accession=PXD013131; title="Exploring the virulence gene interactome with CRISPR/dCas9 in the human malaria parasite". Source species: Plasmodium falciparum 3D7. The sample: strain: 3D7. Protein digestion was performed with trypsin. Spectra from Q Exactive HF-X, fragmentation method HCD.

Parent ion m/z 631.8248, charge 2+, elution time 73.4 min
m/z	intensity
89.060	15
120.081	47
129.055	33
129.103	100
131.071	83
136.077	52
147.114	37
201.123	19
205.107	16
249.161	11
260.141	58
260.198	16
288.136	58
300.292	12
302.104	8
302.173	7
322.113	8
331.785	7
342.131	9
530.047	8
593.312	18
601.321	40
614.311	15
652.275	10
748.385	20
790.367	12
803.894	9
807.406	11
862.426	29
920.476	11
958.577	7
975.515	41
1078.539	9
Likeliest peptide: TWLNFPEDIK 0.99
Monoisotopic mass: 1261.6343 Da
Precursor mass error: +0.6 ppm
Bonds covered: 6 of 9
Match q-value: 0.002
Source protein: Importin subunit beta, putative (PF3D7_0815200, Q8IAY9)
Protein positions: 82-91
Species: Plasmodium falciparum
Interpreted peaks: 120.081 Imm-F, 129.103 y1-H2O, 147.114 y1, 260.141 a2, 260.198 y2, 288.136 b2, 342.131 int. PED, 601.321 y5, 748.385 y6, 862.426 y7, 975.515 y8